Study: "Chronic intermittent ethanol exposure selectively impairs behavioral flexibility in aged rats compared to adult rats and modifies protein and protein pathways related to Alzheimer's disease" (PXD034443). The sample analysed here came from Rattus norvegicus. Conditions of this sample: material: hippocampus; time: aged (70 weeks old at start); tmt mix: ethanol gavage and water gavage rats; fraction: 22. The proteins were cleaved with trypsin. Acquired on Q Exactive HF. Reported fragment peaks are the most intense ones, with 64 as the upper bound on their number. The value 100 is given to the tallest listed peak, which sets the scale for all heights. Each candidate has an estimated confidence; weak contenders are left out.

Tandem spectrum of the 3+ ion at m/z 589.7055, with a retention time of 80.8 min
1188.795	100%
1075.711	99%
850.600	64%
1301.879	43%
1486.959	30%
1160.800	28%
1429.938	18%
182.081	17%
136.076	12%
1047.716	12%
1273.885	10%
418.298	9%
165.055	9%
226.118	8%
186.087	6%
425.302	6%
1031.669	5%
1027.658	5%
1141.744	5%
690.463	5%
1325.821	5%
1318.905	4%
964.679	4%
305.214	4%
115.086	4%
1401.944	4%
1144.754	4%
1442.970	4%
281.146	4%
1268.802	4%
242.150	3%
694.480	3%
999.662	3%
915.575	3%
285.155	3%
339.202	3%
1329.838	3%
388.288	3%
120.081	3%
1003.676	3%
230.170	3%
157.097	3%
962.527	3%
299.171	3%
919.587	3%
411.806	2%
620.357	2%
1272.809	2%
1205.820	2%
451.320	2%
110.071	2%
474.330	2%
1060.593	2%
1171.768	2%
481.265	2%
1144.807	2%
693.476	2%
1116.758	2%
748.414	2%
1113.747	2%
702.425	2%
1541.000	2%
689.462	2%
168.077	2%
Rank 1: [TMTpro]-LK[TMTpro]PQLLQGVY, probability 99%
PTMs: a TMTpro tag on the N-terminus and a TMTpro tag on K2; Backbone bonds with an ion: 9 of 9; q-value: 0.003; Termini: one end was not made by the enzyme; Residues the ladder does not order: none
Fragment ions: 1188.80 -> b5 | 1075.71 -> b4 | 850.60 -> b2 | 1301.88 -> b6 | 1486.96 -> b8 | 1160.80 -> a5 | 1429.94 -> b7 | 182.08 -> y1 | 136.08 -> immonium Y | 1047.72 -> a4 | 1273.89 -> a6 | 418.30 -> b1 | 226.12 -> int(PQ) | 186.09 -> int(QG) | 305.21 -> cleaved tag | 1401.94 -> a7 | 281.15 -> y2 | 242.15 -> int(QL) | 285.16 -> int(QGV) | 339.20 -> int(PQL) | 157.10 -> int(GV) | 299.17 -> int(LQG) | 474.33 -> b3(2+) | 1171.77 -> b5-NH3